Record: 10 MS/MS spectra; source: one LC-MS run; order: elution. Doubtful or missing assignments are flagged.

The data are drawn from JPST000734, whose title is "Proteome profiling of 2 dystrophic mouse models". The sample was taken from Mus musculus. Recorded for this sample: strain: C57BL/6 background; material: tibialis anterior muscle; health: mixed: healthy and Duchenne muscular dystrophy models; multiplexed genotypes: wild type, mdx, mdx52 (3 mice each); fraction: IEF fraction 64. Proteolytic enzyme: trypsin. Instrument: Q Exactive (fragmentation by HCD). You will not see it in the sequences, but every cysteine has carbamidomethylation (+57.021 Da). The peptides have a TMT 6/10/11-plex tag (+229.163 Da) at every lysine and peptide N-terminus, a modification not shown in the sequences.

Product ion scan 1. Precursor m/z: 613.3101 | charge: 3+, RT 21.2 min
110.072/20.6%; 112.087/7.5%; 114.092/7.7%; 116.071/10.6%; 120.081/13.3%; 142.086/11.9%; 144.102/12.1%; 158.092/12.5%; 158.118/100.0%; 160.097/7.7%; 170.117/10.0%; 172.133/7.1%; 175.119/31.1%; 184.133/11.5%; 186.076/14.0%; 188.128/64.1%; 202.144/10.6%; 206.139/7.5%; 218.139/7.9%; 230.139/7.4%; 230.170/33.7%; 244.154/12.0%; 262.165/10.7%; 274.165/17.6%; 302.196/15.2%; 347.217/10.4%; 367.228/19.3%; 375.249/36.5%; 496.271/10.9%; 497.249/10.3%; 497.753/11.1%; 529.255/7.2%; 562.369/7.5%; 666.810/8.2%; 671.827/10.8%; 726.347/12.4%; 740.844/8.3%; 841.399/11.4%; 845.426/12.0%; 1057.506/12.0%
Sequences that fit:
1. HEERPDEH[Oxidation]GFIAR [fair]
Fragment matches: 230.170 [intact tag], 175.119 [y1], 110.072 [Imm-H], 367.228 [b1], 120.081 [Imm-F], 158.092 [y1-NH3], 1057.506 [y9], 845.426 [y7], 497.753 [b6²⁺ M+1], 496.271 [b2], 671.827 [y11²⁺], 497.249 [b6²⁺], 666.810 [b9²⁺], 112.087 [Imm-R-NH3], 529.255 [y9²⁺]

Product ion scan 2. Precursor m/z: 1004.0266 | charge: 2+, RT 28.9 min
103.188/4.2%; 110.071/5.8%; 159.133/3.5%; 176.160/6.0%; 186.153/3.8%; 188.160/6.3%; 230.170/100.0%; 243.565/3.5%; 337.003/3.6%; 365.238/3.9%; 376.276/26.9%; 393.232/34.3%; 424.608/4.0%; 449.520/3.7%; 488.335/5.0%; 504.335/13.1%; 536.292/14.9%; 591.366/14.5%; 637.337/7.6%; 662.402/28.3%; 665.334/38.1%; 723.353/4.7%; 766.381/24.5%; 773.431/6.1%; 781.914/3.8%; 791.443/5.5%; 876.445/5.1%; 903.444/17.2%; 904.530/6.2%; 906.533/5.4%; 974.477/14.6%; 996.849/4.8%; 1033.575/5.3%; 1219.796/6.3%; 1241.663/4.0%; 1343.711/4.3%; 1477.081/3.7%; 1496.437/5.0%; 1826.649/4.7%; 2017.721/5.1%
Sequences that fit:
1. YE[Methyl]ETHAELEASQK [good]
Modifications: methylation on E2
Fragment matches: 230.170 [intact tag], 665.334 [b3], 393.232 [b1], 662.402 [y4], 376.276 [y1], 766.381 [b4], 903.444 [b5], 536.292 [b2], 974.477 [b6], 591.366 [y3], 504.335 [y2], 637.337 [a3], 904.530 [y6], 773.431 [y5-H2O], 110.071 [Imm-H], 791.443 [y5], 1033.575 [y7], 1241.663 [y9], 365.238 [a1]

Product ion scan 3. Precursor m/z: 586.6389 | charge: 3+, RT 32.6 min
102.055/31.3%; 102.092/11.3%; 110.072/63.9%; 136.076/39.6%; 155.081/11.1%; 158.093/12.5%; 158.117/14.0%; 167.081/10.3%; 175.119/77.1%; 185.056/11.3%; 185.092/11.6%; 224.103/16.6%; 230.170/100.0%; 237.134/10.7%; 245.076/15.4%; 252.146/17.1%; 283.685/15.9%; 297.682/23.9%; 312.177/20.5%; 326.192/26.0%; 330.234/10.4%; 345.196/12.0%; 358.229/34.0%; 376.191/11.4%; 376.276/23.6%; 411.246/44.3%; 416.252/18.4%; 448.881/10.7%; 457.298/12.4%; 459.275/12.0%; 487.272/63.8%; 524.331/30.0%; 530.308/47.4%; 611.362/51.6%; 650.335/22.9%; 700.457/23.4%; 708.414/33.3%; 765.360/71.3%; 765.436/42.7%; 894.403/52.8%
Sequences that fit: no reliable match

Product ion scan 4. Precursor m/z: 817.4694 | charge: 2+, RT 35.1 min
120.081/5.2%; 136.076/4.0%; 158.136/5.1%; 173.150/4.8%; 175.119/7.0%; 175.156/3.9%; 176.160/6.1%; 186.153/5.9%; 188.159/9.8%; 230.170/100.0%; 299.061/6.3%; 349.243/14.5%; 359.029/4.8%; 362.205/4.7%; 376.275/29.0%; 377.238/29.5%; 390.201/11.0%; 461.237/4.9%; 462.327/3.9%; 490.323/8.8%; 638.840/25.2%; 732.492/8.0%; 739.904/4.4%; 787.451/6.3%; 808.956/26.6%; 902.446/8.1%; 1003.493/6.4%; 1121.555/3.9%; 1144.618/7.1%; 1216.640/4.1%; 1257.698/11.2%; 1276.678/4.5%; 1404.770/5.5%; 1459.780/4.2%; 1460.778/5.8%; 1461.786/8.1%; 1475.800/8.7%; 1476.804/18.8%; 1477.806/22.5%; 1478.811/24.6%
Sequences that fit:
1. FLGD[Dehydrated]EETVRK [fair]
2. FLGDE[Dehydrated]ETVRK [speculative]
3. FLGDEE[Dehydrated]TVRK [speculative]
The peaks do not settle the modification site.
Fragment matches, taking the likeliest candidate: 230.170 [intact tag], 377.238 [b1], 376.275 [y1], 808.956 [precursor-NH3²⁺], 349.243 [a1], 1257.698 [y9], 490.323 [b2], 902.446 [b6], 732.492 [y4], 1144.618 [y8], 1003.493 [b7], 120.081 [Imm-F], 462.327 [a2]

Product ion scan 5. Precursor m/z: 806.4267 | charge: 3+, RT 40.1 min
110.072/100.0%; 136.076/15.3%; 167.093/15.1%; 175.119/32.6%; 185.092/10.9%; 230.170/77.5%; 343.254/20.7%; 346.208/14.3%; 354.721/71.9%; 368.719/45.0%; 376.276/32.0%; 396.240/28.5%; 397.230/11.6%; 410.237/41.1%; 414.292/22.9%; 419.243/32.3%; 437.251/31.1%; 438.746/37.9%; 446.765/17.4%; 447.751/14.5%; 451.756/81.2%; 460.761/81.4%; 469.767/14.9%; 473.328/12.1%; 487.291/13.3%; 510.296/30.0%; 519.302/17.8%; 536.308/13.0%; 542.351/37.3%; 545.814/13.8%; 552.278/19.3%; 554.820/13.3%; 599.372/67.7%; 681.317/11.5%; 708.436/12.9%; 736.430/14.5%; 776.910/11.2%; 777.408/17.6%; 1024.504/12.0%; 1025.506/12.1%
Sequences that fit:
1. LAQGHTTVAELTQ[Deamidated]REDVYR [fair]
2. LAQGHTTVAELTQREDVYR at M+1 [speculative]
A deamidated peptide is hard to tell from a heavier isotope of the unmodified one.
Fragment matches, taking the likeliest candidate: 110.072 [Imm-H], 460.761 [b7-H2O²⁺], 230.170 [intact tag], 599.372 [b4], 368.719 [b5²⁺], 410.237 [b6-H2O²⁺], 542.351 [b3], 175.119 [y1], 419.243 [b6²⁺], 437.251 [y3], 510.296 [b8-H2O²⁺], 414.292 [b2], 343.254 [b1], 552.278 [y4], 519.302 [b8²⁺], 136.076 [Imm-Y], 469.767 [b7²⁺], 736.430 [b5], 545.814 [b9-H2O²⁺], 554.820 [b9²⁺], 708.436 [a5], 681.317 [y5]

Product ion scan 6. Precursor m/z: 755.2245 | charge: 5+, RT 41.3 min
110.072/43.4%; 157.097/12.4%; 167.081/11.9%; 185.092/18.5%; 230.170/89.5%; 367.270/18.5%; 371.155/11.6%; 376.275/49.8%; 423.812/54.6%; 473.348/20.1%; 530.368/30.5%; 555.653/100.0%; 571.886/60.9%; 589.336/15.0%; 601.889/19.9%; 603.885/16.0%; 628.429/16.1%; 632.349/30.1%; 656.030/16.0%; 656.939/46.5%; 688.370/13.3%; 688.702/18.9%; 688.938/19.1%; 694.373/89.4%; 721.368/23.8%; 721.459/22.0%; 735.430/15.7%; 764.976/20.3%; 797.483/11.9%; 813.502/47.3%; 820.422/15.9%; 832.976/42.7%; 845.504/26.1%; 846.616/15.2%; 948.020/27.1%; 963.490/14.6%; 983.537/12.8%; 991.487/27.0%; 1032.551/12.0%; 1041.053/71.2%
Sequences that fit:
1. EKEKPSYDTEADPSEGLM[Oxidation]NVLKK at M+2 [firm]
Modifications: oxidation on M18
Fragment matches: 555.653 [b8³⁺], 230.170 [intact tag], 694.373 [b12³⁺], 1041.053 [b12²⁺], 571.886 [y6-CH4SO²⁺], 423.812 [y3²⁺], 376.275 [y1], 656.939 [y8-CH4SO²⁺], 832.976 [b8²⁺], 530.368 [y5²⁺], 632.349 [b10³⁺], 948.020 [b10²⁺], 473.348 [y4²⁺], 601.889 [b4²⁺], 688.938 [y8²⁺], 367.270 [y2²⁺], 185.092 [PS internal], 656.030 [b11³⁺], 603.885 [y6²⁺], 846.616 [y3], 589.336 [b9³⁺], 983.537 [b11²⁺], 157.097 [PS-CO internal], 167.081 [PS-H2O internal], 371.155 [ADPS internal]

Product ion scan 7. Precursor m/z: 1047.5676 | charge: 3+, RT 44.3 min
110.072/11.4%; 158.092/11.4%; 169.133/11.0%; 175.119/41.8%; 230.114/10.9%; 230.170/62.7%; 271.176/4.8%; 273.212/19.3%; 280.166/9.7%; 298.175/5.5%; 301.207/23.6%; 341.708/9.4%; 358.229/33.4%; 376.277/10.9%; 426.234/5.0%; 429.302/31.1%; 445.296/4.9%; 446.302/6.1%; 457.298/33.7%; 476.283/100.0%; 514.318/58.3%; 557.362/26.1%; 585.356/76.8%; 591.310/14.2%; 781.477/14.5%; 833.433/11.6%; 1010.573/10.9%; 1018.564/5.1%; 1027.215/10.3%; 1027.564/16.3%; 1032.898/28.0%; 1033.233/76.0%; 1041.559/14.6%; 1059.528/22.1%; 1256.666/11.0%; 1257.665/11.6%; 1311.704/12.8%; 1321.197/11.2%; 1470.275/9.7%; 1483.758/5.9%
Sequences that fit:
1. AGVGAPVTQVTLQSTQ[Deamidated]RRPELEDSTLR at M+1 [tentative]
2. AGVGAPVTQVTLQ[Deamidated]STQRRPELEDSTLR at M+1 [speculative]
3. AGVGAPVTQVTLQSTQRRPELEDSTLR at M+2 [speculative]
4. AGVGAPVTQ[Deamidated]VTLQSTQRRPELEDSTLR at M+1 [speculative]
A deamidated peptide is hard to tell from a heavier isotope of the unmodified one.
Fragment matches, taking the likeliest candidate: 476.283 [y4], 585.356 [b5], 230.170 [intact tag], 514.318 [b4], 175.119 [y1], 457.298 [b3], 358.229 [b2], 429.302 [a3], 557.362 [a5], 301.207 [b1], 1059.528 [y9], 273.212 [a1], 1041.559 [precursor-NH3³⁺], 781.477 [b7], 591.310 [y5], 833.433 [y7], 158.092 [y1-NH3], 230.114 [TQ internal], 280.166 [PVT-H2O internal], 1483.758 [y12-NH3], 298.175 [PVT internal], 426.234 [PVTQ internal], 271.176 [y2-NH3]

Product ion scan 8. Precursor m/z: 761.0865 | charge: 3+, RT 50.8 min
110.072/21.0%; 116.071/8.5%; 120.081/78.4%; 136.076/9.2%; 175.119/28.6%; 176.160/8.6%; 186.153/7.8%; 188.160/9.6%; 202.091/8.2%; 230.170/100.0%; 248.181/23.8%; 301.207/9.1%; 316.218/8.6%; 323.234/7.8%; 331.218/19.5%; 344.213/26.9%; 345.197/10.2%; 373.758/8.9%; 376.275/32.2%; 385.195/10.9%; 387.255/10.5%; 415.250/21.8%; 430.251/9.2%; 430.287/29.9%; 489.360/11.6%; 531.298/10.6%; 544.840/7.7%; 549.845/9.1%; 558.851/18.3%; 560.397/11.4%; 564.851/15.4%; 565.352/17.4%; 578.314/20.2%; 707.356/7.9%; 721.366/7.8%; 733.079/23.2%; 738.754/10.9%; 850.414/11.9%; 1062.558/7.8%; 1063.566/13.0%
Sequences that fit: not identified

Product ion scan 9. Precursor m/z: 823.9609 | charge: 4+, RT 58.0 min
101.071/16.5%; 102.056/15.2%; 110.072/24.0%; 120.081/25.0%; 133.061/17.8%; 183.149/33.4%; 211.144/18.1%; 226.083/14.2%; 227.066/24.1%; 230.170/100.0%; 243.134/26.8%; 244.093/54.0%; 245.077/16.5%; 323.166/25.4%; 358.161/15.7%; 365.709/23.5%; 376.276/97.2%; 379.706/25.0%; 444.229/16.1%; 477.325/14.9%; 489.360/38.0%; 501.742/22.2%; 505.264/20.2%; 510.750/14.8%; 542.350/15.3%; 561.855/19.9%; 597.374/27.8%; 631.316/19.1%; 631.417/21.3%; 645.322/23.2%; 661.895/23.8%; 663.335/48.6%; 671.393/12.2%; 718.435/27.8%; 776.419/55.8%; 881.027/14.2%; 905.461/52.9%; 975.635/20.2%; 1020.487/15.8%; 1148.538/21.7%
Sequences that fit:
1. M[Oxidation]QGTLEDQIISANPLLEAFGNAKTVR at M+2 [tentative]
Fragment matches: 230.170 [intact tag], 776.419 [b5], 905.461 [b6], 663.335 [b4], 120.081 [Imm-F], 645.322 [b4-H2O], 1148.538 [b8], 505.264 [b2], 101.071 [Imm-Q], 1020.487 [b7], 358.161 [LED internal], 102.056 [Imm-E]

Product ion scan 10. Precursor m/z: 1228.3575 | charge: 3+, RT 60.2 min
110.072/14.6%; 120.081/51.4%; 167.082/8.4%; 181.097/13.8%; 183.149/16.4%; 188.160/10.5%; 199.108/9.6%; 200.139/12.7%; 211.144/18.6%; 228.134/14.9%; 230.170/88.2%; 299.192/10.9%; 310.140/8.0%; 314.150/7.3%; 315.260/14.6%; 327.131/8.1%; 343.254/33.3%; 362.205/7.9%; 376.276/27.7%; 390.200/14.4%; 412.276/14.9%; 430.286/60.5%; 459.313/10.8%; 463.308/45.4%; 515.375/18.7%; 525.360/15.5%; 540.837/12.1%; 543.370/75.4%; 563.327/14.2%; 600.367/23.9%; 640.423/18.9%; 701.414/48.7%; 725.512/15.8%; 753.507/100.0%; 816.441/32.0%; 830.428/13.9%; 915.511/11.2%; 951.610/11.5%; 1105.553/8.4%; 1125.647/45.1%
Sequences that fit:
1. ISLPLPTFSSLNLRETN[Deamidated]LESLPLVDTHSK at M+2 [tentative]
2. ISLPLPTFSSLN[Deamidated]LRETNLESLPLVDTHSK at M+2 [speculative]
3. ISLPLPTFSSLNLRETNLESLPLVDTHSK at M+3 [speculative]
A deamidated peptide is hard to tell from a heavier isotope of the unmodified one.
Fragment matches, taking the likeliest candidate: 753.507 [b5], 230.170 [intact tag], 543.370 [b3], 430.286 [b2], 120.081 [Imm-F], 701.414 [y4], 463.308 [y2], 1125.647 [y8], 343.254 [b1], 816.441 [y5], 376.276 [y1], 600.367 [y3], 640.423 [b4], 515.375 [a3], 211.144 [LP internal], 183.149 [LP-CO internal], 725.512 [a5], 525.360 [b3-H2O], 228.134 [LN internal], 412.276 [b2-H2O], 315.260 [a1], 110.072 [Imm-H], 563.327 [y8²⁺], 181.097 [PT-H2O internal], 200.139 [LN-CO internal], 951.610 [b7], 915.511 [y6], 199.108 [PT internal]